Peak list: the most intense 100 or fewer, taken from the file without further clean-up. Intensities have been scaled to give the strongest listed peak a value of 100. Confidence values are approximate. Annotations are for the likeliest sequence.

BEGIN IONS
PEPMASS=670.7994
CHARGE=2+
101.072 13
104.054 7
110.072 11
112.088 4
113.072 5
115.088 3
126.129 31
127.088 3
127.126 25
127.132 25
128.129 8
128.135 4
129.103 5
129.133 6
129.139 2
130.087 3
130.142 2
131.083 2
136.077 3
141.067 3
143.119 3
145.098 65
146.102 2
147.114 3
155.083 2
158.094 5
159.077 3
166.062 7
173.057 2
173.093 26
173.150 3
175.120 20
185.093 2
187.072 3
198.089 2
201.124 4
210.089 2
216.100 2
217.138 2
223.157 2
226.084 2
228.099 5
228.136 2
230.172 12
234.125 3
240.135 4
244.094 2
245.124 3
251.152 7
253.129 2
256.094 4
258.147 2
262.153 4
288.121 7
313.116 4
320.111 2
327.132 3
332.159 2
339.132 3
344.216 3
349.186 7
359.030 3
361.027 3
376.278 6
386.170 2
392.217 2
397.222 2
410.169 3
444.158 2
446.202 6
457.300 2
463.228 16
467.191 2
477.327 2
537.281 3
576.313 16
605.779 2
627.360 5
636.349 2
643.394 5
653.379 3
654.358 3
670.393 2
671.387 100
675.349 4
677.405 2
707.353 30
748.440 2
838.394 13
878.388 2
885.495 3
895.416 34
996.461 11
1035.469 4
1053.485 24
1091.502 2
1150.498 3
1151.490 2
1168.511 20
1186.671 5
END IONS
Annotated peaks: 145.098 a2, 895.416 y8, 126.129 reporter ion, 707.353 y6, 173.093 b2, 127.126 reporter ion, 127.132 reporter ion, 1053.485 y10, 175.120 y1, 1168.511 y11, 576.313 y5, 463.228 y4, 838.394 y7, 996.461 y9, 128.129 reporter ion, 104.054 immonium M, 349.186 y3, 288.121 b3, 446.202 y4-17, 129.133 reporter ion, 158.094 y1-17, 1035.469 y10-18, 128.135 reporter ion, 112.088 immonium R-17, 262.153 y2, 159.077 internal GT, 187.072 internal AD, 1150.498 y11-18, 141.067 internal GT-18, 245.124 y2-17, 327.132 b4-18, 155.083 b2-18, 173.057 internal DG, 198.089 internal GTG-18, 332.159 y3-17, 130.142 reporter ion, 146.102 a2 isotope, 878.388 b9, 129.139 reporter ion, 320.111 internal GMM, 244.094 internal ADG, 228.136 internal IN, 216.100 internal GTG, 131.083 internal GT-28
Leading candidate: TADGTGMMINSSR [very high]
PTMs: none | Molecular formula: C51H89N17O21S2 | Calculated mass: 1339.5860 Da | Precursor error: -1.3 ppm | Bond coverage: 11 of 12 | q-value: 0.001 | Protein match: Orotidine 5'-phosphate decarboxylase (pyrF, Q0K6Y9) | Species: Cupriavidus necator | Stretches of unproven order: T1-A2

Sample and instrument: Organism(s): Cupriavidus necator H16. Experimental condition: strain: H16; material: cells. The digest was prepared with trypsin. Acquisition instrument: Q Exactive. Peaks come from MaxQuant's processed lists, in which most multiply charged fragments are given as 1+.